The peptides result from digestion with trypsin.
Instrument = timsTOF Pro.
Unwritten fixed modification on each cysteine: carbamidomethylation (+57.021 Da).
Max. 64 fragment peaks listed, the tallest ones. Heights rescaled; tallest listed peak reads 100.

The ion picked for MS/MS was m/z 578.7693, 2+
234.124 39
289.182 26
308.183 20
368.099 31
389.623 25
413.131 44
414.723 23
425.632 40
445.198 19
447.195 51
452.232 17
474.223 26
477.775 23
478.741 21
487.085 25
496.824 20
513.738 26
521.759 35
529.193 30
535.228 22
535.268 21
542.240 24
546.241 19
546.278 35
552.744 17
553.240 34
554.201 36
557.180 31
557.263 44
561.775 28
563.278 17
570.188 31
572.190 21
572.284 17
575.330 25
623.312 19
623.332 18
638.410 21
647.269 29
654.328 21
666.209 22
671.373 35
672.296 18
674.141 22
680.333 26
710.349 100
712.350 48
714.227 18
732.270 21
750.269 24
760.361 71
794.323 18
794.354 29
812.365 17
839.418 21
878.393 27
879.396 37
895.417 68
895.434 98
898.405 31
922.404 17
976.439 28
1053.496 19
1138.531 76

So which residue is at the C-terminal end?
Lysine, symbol K.

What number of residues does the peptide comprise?
Number of residues: 11.

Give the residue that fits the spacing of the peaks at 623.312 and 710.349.
Gap: 87.037 | Match: serine (S) | Residue mass: 87.032

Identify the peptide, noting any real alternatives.
NFGQSNYGAAK (confidence 0.98)

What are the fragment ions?
y7 (710.349), y9 (895.434), b4 (447.195), a2 (234.124), y10^2 (521.759), y9-NH3 (878.393), y3 (289.182), y6 (623.312), b7-NH3 (794.323)

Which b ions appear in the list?
b4.

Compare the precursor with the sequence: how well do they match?
By calculation the m/z is 578.7727, which means an error of -5.9 ppm.

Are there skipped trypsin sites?
No.

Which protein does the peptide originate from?
Short-chain alcohol dehydrogenase (CCNA_02178, A0A0H3C9R0), residues 160 to 170.